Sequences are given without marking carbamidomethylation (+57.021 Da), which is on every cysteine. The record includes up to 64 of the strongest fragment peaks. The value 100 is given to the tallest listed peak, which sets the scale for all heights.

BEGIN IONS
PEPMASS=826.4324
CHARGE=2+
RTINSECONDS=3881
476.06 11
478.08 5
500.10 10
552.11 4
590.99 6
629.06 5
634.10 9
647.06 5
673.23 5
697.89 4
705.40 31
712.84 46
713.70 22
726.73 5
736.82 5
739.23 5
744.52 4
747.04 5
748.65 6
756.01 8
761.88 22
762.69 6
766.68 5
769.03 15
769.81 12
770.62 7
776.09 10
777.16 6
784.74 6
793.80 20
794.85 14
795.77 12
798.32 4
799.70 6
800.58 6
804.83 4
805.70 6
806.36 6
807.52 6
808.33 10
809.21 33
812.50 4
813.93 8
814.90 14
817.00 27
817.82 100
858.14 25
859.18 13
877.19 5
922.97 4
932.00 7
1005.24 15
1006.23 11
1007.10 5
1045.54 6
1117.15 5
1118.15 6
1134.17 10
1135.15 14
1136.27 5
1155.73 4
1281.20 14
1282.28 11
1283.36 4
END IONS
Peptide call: EIKFEFPAVDTLDK (99%)
Modified residues: none
Molecular formula: C77H118N16O24
Monoisotopic mass: 1650.8505 Da
Error: -0.1 ppm
Peak assignments: 705.40 = y12²⁺ | 817.00 = parent-H2O²⁺ | 858.14 = y8 | 761.88 = y13²⁺ | 1005.24 = y9 | 1281.20 = y11 | 859.18 = y8+i | 476.06 = y4 | 1006.23 = y9+i | 1282.28 = y11+i | 500.10 = b4-H2O | 776.09 = b6-H2O | 1134.17 = y10 | 590.99 = y5 | 629.06 = b5-H2O | 647.06 = b5

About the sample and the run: The enzyme used for digestion was trypsin. Fragment ions were generated by CID. The fragment scans are low resolution (about ±0.5 m/z).